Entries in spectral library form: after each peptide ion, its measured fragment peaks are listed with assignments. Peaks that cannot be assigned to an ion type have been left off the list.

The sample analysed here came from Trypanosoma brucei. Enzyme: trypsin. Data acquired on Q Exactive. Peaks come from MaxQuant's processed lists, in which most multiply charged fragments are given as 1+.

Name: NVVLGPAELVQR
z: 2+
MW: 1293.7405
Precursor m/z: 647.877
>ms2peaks
(869.4862,100) y8,(982.5696,75) y9,(186.1240,67) a2,(214.1190,62) b2,(812.4656,54) y7,(313.1877,50) b3
(1081.6392,39) y10,(175.1193,38) y1,(101.0716,20) Imm-Q,(102.0556,15) Imm-E,(515.3336,8) y4
Certainty: almost certain, 99%

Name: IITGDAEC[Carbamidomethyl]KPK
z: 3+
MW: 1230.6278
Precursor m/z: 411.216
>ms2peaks
(129.1026,100) y1-18,(199.1811,56) a2,(102.0556,49) Imm-E,(1005.4674,37) y9,(147.1131,37) y1,(904.4208,37) y8
(130.0868,30) y1-17,(133.0435,24) Imm-C(cam),(244.1653,23) y2,(732.3710,21) y6,(274.1040,20) TGD internal,(532.2925,19) y4
(847.3928,11) y7,(227.1757,10) b2,(226.1557,10) y2-18
Certainty: almost certain, 99%

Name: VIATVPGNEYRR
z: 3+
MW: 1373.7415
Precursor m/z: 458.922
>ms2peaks
(1162.5963,100) y10,(891.4428,67) y7,(185.1649,44) a2,(874.4169,26) y7-17,(1091.5590,16) y9,(175.1191,15) y1
(213.1598,13) b2,(1275.6829,12) y11,(1144.5806,11) y10-18,(990.5118,10) y8,(136.0758,8) Imm-Y,(592.3086,8) b11-17^2+
(254.1496,6) VPG internal,(173.1285,6) TV-28 internal,(173.0923,6) AT internal,(102.0554,5) Imm-E,(201.1233,3) TV internal,(155.0815,3) PG internal
(777.3611,3) y6-17,(112.0873,2) Imm-R-17,(794.3888,2) y6,(197.1286,2) VP internal,(185.1300,2) IA internal,(973.4858,2) y8-17
(145.0972,2) AT-28 internal
Certainty: almost certain, 99%

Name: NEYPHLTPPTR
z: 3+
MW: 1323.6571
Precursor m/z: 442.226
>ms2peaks
(470.2727,100) y4,(136.0759,95) Imm-Y,(684.4088,60) y6,(821.4653,51) y7,(571.3214,49) y5,(175.1192,49) y1
(373.2199,48) y3,(110.0718,37) Imm-H,(361.1985,24) y9^3+,(102.0555,19) Imm-E,(235.6404,18) y4^2+,(459.7619,15) y8^2+
(216.0991,15) a2,(803.4512,10) y7-18,(453.2461,8) y4-17,(348.2022,8) PHL internal
Certainty: almost certain, 99%